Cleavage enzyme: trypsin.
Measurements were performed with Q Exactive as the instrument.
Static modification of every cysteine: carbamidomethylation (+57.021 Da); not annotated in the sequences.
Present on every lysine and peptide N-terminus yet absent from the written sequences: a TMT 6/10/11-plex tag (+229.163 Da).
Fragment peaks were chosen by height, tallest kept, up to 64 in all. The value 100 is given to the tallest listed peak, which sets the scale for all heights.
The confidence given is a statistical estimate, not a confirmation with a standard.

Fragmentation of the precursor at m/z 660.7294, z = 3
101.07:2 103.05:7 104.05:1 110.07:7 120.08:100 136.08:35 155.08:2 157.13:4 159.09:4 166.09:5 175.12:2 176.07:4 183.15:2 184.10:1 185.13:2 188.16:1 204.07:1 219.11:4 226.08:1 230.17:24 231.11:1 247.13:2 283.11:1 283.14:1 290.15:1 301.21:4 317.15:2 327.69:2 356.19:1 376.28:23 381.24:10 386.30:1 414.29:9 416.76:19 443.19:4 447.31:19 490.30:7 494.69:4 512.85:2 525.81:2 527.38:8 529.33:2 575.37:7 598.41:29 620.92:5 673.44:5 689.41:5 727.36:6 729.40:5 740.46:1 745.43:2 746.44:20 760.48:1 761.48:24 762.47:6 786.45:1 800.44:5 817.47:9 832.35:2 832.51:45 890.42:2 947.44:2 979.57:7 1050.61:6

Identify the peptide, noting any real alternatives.
ALLAYAFALAGNQAK
Conf.: 99%

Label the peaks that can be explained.
120.08,imm(F)
832.51,b_6
136.08,imm(Y)
598.41,b_4
761.48,b_5
230.17,tag ion
376.28,y_1
746.44,y_5
447.31,y_2
817.47,y_6
414.29,b_2
527.38,b_3
979.57,b_7
575.37,y_3
1050.61,b_8
689.41,y_4
800.44,y_6-NH3
301.21,b_1
219.11,internal AF
157.13,internal LA-CO
101.07,imm(Q)
185.13,internal LA
290.15,internal AFA
386.30,a_2
356.19,internal LAGN

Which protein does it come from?
Pregnancy zone protein-like (PZP, A0ABI7YCX2), residues 1156 to 1170.

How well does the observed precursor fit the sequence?
Theoretical m/z 660.7276; mass error +2.7 ppm.

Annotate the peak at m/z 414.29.
For m/z 414.29, the assignment is b_2: the first 2 residues (AL), charge 1+.

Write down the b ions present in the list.
b1, b2, b3, b4, b5, b6, b7 and b8.